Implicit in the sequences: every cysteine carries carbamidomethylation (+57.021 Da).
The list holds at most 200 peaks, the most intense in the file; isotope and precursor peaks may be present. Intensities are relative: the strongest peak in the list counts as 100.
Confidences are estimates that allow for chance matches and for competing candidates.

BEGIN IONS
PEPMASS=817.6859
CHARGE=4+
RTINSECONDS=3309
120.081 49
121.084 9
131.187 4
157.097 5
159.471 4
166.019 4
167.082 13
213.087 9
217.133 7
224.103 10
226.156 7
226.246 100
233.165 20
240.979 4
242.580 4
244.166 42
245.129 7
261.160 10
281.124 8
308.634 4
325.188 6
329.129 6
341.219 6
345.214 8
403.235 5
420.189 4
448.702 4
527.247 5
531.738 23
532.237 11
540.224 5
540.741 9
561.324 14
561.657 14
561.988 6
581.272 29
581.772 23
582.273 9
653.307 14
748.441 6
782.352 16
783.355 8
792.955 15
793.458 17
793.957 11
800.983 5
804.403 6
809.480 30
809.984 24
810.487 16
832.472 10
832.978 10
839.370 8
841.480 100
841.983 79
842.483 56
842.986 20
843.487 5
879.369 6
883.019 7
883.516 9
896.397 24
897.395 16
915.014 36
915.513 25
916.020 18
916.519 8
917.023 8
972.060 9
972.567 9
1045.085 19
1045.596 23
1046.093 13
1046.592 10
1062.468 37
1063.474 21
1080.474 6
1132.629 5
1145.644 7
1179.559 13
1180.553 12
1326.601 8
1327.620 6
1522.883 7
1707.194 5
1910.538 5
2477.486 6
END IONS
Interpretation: CPAPNLEGGPSVFIFPPNIKDVLM(ox)ISLTPK
Confidence: 85%
Other contenders: PCAPNLEGGPSVFIFPPNIKDVLM(ox)ISLTPK, 10%
Calculated mass: 3266.7083 Da
Share of listed intensity explained: 68%
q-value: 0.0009
Neutral mass: 3266.714 Da
Explained peaks for the leading candidate: 244.17 y2 | 345.21 y3 | 1132.63 y10 | 792.96 y14++ | 841.48 y15++ | 561.32 y15+++ | 915.01 y16++ | 1045.09 y18++ | 329.13 b3 | 540.22 b5 | 653.31 b6 | 782.35 b7 | 839.37 b8 | 896.40 b9 | 1080.47 b11 | 1179.56 b12 | 1326.60 b13 | 226.16 y2-H2O | 809.48 y15-CH4SO++ | 832.47 y15-H2O++ | 883.02 y16-CH4SO++ | 879.37 b9-NH3 | 1062.47 b11-H2O | 217.13 int. FP-CO | 233.17 int. FI-CO | 245.13 int. FP | 261.16 int. FI | 325.19 int. PNL | 120.08 Imm-F | 121.08 Imm-F isotope | 561.66 y15+++ isotope | 561.99 y15+++ 2nd isotope | 783.36 b7 isotope | 793.46 y14++ isotope | 793.96 y14++ 2nd isotope | 809.98 y15-CH4SO++ isotope | 810.49 y15-CH4SO++ 2nd isotope | 832.98 y15-H2O++ isotope | 841.98 y15++ isotope | 842.48 y15++ 2nd isotope | 842.99 y15++ 3rd isotope | 883.52 y16-CH4SO++ isotope | 897.40 b9 isotope | 915.51 y16++ isotope | 916.02 y16++ 2nd isotope | 916.52 y16++ 3rd isotope | 1063.47 b11-H2O isotope | 1180.55 b12 isotope

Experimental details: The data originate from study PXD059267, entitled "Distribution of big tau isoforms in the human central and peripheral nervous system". The sample is from Homo sapiens. The protease here was trypsin. Precursors were fragmented using HCD; instrument: Orbitrap Exploris 480.